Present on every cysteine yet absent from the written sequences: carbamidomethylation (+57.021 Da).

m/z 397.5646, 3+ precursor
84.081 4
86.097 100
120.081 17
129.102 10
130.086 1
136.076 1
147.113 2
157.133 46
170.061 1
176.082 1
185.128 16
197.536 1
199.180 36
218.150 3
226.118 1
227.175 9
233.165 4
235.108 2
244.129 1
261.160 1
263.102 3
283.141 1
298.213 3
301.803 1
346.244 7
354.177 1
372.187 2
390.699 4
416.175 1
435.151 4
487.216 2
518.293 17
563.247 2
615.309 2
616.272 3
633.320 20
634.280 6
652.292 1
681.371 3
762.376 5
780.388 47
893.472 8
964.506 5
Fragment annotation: 84.08 -> immonium K-NH3 | 86.10 -> immonium L/I | 120.08 -> immonium F | 129.10 -> y1-H2O | 130.09 -> y1-NH3 | 147.11 -> y1 | 157.13 -> internal LA-CO | 185.13 -> internal LA | 199.18 -> a2 | 218.15 -> y2 | 227.18 -> b2 | 233.17 -> internal IF-CO | 235.11 -> internal FD-CO | 244.13 -> internal DK | 261.16 -> internal IF | 263.10 -> internal FD | 298.21 -> b3 | 346.24 -> y3 | 372.19 -> internal GDKA | 390.70 -> y7++ | 416.18 -> internal DGDK | 435.15 -> internal FDGD | 518.29 -> y5 | 615.31 -> y6-H2O | 633.32 -> y6 | 762.38 -> y7-H2O | 780.39 -> y7 | 893.47 -> y8 | 964.51 -> y9
Possible sequences: {"LLAIFDGDKAK": "secure, 99%"}
Formula: C55H91N13O16
Error: +1.1 ppm
Cleavages seen: 8 of 10
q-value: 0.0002
Order not shown by the fragments: G7-D8

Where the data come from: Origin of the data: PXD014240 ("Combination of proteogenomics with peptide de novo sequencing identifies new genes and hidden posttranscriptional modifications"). The sample originates from Sordaria macrospora. Conditions of this sample: strain: R19027 (wild type); genotype: wild type; genome: PRJNA391581; material: mycelium; time: 7 days; medium: BMM liquid medium; method: trypsin digestion, pH 8. Digestion was done with trypsin.